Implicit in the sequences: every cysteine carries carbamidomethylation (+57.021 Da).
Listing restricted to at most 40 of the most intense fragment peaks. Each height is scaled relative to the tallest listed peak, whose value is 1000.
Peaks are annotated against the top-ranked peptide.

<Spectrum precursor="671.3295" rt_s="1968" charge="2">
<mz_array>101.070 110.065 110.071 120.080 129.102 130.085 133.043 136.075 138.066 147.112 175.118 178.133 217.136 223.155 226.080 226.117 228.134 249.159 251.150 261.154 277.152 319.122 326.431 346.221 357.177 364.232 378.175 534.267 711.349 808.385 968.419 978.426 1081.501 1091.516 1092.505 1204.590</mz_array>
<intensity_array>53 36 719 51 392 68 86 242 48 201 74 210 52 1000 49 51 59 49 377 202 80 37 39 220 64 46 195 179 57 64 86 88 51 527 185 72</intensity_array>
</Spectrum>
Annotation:
101.070 imm. Q
110.071 imm. H
129.102 y1-H2O+
130.085 y1-NH3+
133.043 imm. C(cam)
147.112 y1+
223.155 a2+
228.134 internal LN
251.150 b2+
261.154 y2+
346.221 b3-H2O+
364.232 b3+
534.267 y4+
808.385 b7+
968.419 b8+
978.426 y8+
1081.501 b9+
1091.516 y9+
1204.590 y10+
Hits: {"HILNQSDCINK": "near certain"}
Monoisotopic mass: 1340.6507 Da
Matched intensity: 75%

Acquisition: Sample from Mytilus edulis. Protein digestion was performed with trypsin. Measurements were performed with Q Exactive as the instrument.